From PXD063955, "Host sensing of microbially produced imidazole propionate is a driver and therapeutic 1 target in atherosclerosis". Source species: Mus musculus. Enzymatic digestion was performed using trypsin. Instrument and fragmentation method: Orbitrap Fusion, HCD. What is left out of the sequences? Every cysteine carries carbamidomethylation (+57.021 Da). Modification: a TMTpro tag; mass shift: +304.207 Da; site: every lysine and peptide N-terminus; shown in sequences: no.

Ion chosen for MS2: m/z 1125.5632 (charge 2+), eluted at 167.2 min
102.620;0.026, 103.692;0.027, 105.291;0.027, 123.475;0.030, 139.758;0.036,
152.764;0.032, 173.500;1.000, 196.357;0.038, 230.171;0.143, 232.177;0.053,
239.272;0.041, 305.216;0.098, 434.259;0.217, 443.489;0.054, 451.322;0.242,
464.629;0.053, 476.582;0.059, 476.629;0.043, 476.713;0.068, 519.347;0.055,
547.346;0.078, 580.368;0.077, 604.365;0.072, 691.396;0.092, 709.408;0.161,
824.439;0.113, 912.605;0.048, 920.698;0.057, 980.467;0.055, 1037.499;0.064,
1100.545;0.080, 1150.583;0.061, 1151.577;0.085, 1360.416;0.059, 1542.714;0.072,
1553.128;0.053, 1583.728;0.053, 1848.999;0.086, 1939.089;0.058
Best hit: ELGSECGIEFDEEK - near certain
Molecular formula: C84[13C]14H154N18[15N]4O35S; From protein: Dolichyl-diphosphooligosaccharide--protein glycosyltransferase 48 kDa subunit (Ddost, O54734); Location: 125-138; Order not shown by the fragments: E5-C6, E9-F10
Ion assignments: intact tag at 305.216; b_1 at 434.259; y_1 at 451.322; a_2 at 519.347; b_2 at 547.346; y_2 at 580.368; b_3 at 604.365; b_4 at 691.396; y_3 at 709.408; y_4 at 824.439; b_6 at 980.467; b_7 at 1037.499; y_6 at 1100.545; b_8 at 1150.583; b_8 isotope at 1151.577; y_10-NH3 at 1542.714